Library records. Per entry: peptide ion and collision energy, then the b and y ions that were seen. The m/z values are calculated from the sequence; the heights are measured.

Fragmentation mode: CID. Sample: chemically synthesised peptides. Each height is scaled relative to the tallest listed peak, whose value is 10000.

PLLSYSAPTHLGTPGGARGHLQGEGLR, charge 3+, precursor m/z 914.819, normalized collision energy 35
324.228|200 [b3];330.177|200 [y6^2];345.224|200 [y3];
411.260|100 [b4];574.324|100 [b5];661.356|100 [b6];
702.876|1100 [y14^2];732.393|200 [b7];753.400|200 [y15^2];
772.431|200 [y7];781.911|1400 [y16^2];829.445|100 [b8];
838.453|500 [y17^2];888.973|100 [b18^2];906.982|200 [y18^2];
957.506|200 [y19^2];966.512|200 [y9];1006.033|10000 [y20^2];
1041.551|2700 [y21^2];1042.555|800 [b21^2];1067.552|300 [b10];
1085.067|5400 [y22^2];1106.585|100 [b22^2];1166.599|2800 [y23^2];
1180.636|400 [b11];1199.617|400 [b24^2];1210.115|4500 [y24^2];
1266.657|2300 [y25^2];1284.670|100 [b26^2];1323.199|300 [y26^2];
1338.705|200 [b13]

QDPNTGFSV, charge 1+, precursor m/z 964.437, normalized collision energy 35
455.188|200 [b4];510.256|500 [y5];556.236|500 [b5];
613.258|700 [b6];721.352|10000 [y7];760.326|6001 [b7];
836.378|200 [y8];847.358|2500 [b8]

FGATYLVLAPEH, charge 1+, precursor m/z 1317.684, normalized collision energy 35
382.172|1356 [y3];453.209|1694 [y4];540.245|170 [b5];
566.293|3220 [y5];653.329|678 [b6];665.362|2034 [y6];
752.398|1526 [b7];778.446|2034 [y7];865.482|3052 [b8];
936.519|10000 [b9];941.509|678 [y8];1033.572|170 [b10];
1042.557|339 [y9];1113.594|678 [y10];1162.614|1356 [b11]

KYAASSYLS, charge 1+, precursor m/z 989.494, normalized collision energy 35
434.240|200 [b4];521.272|300 [b5];608.304|400 [b6];
771.367|2300 [b7];861.399|300 [y8];884.451|10000 [b8]

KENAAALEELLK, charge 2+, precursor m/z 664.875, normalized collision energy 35
258.145|800 [b2];260.197|500 [y2];349.695|200 [b7^2];
372.188|2100 [b3];373.281|1000 [y3];408.247|200 [y7^2];
414.217|300 [b8^2];443.225|2300 [b4];443.766|600 [y8^2];
478.738|300 [b9^2];479.284|200 [y9^2];502.324|2400 [y4];
514.262|1700 [b5];535.280|300 [b10^2];536.306|200 [y10^2];
585.299|2400 [b6];591.822|400 [b11^2];600.827|1100 [y11^2];
631.366|3101 [y5];698.383|1700 [b7];744.450|3401 [y6];
815.487|4099 [y7];827.426|1000 [b8];886.524|5000 [y8];
956.468|900 [b9];957.562|10000 [y9];1069.552|1300 [b10];
1071.604|100 [y10];1182.636|1300 [b11];1200.647|300 [y11]

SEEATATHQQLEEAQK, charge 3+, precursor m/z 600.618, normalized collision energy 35
217.082|1200 [b2];346.124|500 [b3];417.162|400 [b4];
475.251|100 [y4];478.209|200 [b9^2];487.251|100 [y8^2];
518.209|200 [b5];542.239|400 [b10^2];555.781|500 [y9^2];
589.246|1200 [b6];606.304|100 [y10^2];641.823|1300 [y11^2];
692.347|2900 [y12^2];717.378|300 [y6];727.865|3701 [y13^2];
792.387|10000 [y14^2];827.353|100 [b8]

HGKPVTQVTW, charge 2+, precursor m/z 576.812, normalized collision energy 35
195.088|721 [b2];205.097|1237 [y1];260.156|206 [b5^2];
306.145|4639 [y2];310.679|309 [b6^2];323.183|515 [b3];
374.709|515 [b7^2];405.213|412 [y3];424.243|3608 [b8^2];
474.767|10000 [b9^2];519.304|1753 [b5];533.272|515 [y4];
620.352|1443 [b6];634.320|619 [y5];748.410|2062 [b7];
830.441|1340 [y7];847.478|7524 [b8];948.526|1031 [b9];
958.536|309 [y8];1015.557|1134 [y9]

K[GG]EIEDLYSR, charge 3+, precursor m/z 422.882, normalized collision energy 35
175.119|3201 [y1];213.111|3101 [y3^2];262.151|10000 [y2];
269.653|2700 [y4^2];307.661|1600 [b4^2];327.166|2600 [y5^2];
365.174|2900 [b5^2];372.188|1100 [b2];391.688|1000 [y6^2];
425.214|100 [y3];448.230|500 [y7^2];485.272|2700 [b3];
503.248|5400 [b7^2];538.298|1300 [y4];546.764|1899 [b8^2];
614.314|2800 [b4];653.325|1700 [y5];729.341|7202 [b5];
782.368|200 [y6];842.425|1899 [b6]

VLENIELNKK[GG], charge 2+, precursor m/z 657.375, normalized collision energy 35
213.160|1100 [b2];261.156|1400 [y1];342.202|400 [b3];
373.214|700 [y5^2];389.251|1500 [y2];456.245|1600 [b4];
486.777|1000 [y7^2];503.294|4399 [y3];527.301|500 [b9^2];
551.299|3701 [y8^2];569.329|3799 [b5];607.841|1600 [y9^2];
616.378|4199 [y4];698.372|1600 [b6];745.420|10000 [y5];
811.456|1000 [b7];858.504|2400 [y6];925.499|700 [b8];
972.547|2500 [y7];1053.594|1100 [b9];1101.590|2100 [y8]

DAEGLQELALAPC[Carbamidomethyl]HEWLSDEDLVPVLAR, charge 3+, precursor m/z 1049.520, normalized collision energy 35
359.240|100 [y3];486.219|100 [b5];555.361|4700 [y5];
614.278|100 [b6];654.430|1400 [y6];743.321|300 [b7];
756.906|100 [y13^2];767.514|800 [y7];856.405|500 [b8];
882.541|900 [y8];889.957|400 [y15^2];910.917|600 [b16^2];
927.442|900 [b9];967.459|1300 [b17^2];969.973|200 [y16^2];
1010.975|400 [b18^2];1011.583|1100 [y9];1018.499|10000 [y17^2];
1040.526|500 [b10];1110.560|2000 [y19^2];1111.563|3401 [b11];
1126.610|700 [y10];1133.010|600 [b20^2];1146.078|2000 [y20^2];
1190.524|500 [b21^2];1202.620|900 [y21^2];1213.642|2000 [y11];
1247.066|1801 [b22^2];1267.141|900 [y22^2];1296.600|5098 [b23^2];
1326.726|800 [y12];1331.171|800 [y23^2];1368.646|100 [b13];
1394.660|300 [b25^2];1416.224|400 [y25^2];1486.721|200 [b27^2];
1512.806|200 [y13]

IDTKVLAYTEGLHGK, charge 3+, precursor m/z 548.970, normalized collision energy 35
204.134|600 [y2];227.642|100 [y4^2];229.118|1200 [b2];
256.153|200 [y5^2];320.674|200 [y6^2];330.166|200 [b3];
341.193|700 [y3];371.229|2400 [b7^2];452.761|2200 [b8^2];
454.277|800 [y4];458.261|500 [b4];488.248|1000 [y9^2];
503.284|500 [b9^2];511.299|6499 [y5];544.790|200 [y10^2];
557.329|500 [b5];567.806|100 [b10^2];594.325|2100 [y11^2];
596.316|300 [b11^2];640.341|3301 [y6];652.858|300 [b12^2];
658.372|1400 [y12^2];670.413|1000 [b6];708.896|10000 [y13^2];
721.388|1600 [b13^2];741.389|5898 [y7];749.899|500 [b14^2];
766.409|6401 [y14^2];904.452|2600 [y8];975.489|400 [y9];
1005.562|400 [b9];1088.573|200 [y10];1187.642|100 [y11];
1191.626|100 [b11]

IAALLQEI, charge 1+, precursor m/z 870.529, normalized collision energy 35
256.166|500 [b3];369.250|3301 [b4];389.203|1801 [y3];
482.334|3501 [b5];502.287|1700 [y4];610.392|6699 [b6];
615.371|1400 [y5];686.408|2000 [y6];739.435|10000 [b7];
757.445|900 [y7]

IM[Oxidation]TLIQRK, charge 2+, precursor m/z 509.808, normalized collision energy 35
261.127|1177 [b2];303.214|1177 [y2];362.174|1765 [b3];
379.748|1765 [y6^2];431.272|2942 [y3];436.755|588 [b7^2];
453.266|3530 [y7^2];475.258|1177 [b4];544.357|3530 [y4];
657.441|2354 [y5];758.488|10000 [y6];872.502|1177 [b7]

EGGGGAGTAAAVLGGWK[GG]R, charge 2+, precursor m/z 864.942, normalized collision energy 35
417.257|800 [y2];429.173|100 [b6];587.242|100 [b8];
603.336|800 [y3];622.349|2100 [y11^2];650.860|300 [y12^2];
658.279|200 [b9];660.358|2400 [y4];686.378|300 [y13^2];
714.889|1000 [y14^2];717.379|10000 [y5];729.316|300 [b10];
743.400|500 [y15^2];771.910|600 [y16^2];800.353|1100 [b11];
830.463|8198 [y6];899.422|800 [b12];929.532|4500 [y7];
1000.569|4299 [y8];1012.506|1000 [b13];1069.527|400 [b14];
1071.606|4199 [y9];1126.549|200 [b15];1142.643|2500 [y10];
1243.691|800 [y11];1300.712|1700 [y12];1312.628|200 [b16];
1371.749|200 [y13];1554.766|600 [b17]